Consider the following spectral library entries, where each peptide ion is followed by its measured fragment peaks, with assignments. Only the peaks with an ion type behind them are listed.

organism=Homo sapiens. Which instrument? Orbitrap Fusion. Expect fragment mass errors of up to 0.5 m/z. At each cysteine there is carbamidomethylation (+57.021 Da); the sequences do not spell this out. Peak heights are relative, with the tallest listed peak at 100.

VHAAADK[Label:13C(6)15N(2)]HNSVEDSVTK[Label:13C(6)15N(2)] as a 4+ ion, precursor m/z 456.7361
237.11[100] <b2>
256.06[78] <y2>
209.09[40] <a2>
442.24[36] <y4>
686.31[35] <y6>
557.15[34] <y5>
308.15[33] <b3>
155.09[31] <y1>
668.29[24] <y6-H2O>
511.27[21] <b10-H2O++>
419.86[20] <b8++>
520.32[18] <b10++>
379.18[18] <b4>
355.19[17] <y3>
Match confidence: very high

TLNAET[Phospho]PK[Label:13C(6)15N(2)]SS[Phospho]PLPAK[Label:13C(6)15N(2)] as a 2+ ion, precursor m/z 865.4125
323.23[100] <y3>
816.56[26] <precursor-H3PO4++>
187.16[26] <a2>
758.61[24] <y13++>
155.09[23] <y1>
1020.49[20] <y9>
533.35[20] <y5>
215.14[14] <b2>
612.29[13] <b6-H3PO4>
226.14[13] <y2>
329.14[12] <b3>
709.46[12] <y13-H3PO4++ or b7-H3PO4>
1103.51[11] <y10-H3PO4>
700.33[11] <y6>
305.17[11] <y3-H2O>
1021.51[11] <y9 13C>
1099.42[11] <b10-H3PO4>
922.55[9] <y9-H3PO4>
400.13[9] <b4>
655.32[9] <b12-H3PO4++>
534.37[8] <y5 13C>
1002.49[8] <y9-H2O or a9>
Match confidence: high
Close rivals: TLNAET[Phospho]PK[Label:13C(6)15N(2)]S[Phospho]SPLPAK[Label:13C(6)15N(2)] - very low

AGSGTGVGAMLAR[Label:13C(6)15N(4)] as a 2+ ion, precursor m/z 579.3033
628.32[100] <y6>
784.39[71] <y8>
185.12[50] <y1>
629.28[40] <y6 13C>
785.31[30] <y8 13C>
727.39[29] <y7>
129.08[26] <b2>
942.48[22] <y10>
369.18[19] <y3>
571.33[18] <y5>
500.26[17] <y4>
885.48[17] <y9>
356.16[16] <b5-H2O>
413.18[14] <b6-H2O>
351.14[13] <y3-H2O>
Match confidence: very high